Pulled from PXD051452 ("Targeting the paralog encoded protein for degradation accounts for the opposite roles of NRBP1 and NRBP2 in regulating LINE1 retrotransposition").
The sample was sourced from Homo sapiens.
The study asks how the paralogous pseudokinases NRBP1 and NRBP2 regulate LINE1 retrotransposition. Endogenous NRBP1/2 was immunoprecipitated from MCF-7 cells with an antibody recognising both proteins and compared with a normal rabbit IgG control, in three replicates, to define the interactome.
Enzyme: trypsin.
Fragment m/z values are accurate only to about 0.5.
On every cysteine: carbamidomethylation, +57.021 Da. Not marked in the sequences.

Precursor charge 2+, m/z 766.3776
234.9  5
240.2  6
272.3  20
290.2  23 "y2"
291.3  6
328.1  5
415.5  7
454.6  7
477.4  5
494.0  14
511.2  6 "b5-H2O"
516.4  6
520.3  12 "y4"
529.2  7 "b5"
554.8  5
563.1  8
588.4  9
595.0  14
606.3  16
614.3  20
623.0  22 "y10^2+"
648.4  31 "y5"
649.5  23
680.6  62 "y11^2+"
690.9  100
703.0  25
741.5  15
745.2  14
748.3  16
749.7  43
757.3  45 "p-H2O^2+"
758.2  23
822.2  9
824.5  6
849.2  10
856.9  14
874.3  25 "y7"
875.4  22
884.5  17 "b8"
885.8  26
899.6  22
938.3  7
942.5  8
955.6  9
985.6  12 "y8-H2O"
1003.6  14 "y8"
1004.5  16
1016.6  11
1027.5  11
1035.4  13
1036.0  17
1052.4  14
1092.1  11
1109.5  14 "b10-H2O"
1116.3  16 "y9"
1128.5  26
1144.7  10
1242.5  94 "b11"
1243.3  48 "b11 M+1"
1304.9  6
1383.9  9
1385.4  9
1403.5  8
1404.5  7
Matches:
1) GDDQLELIKDDE(me)K: 0.90
Modifications: methylation on E12 | Formula: C64H106N16O27 | Precursor error: -0.4 ppm | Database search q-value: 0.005 | Measured neutral mass: 1530.741 Da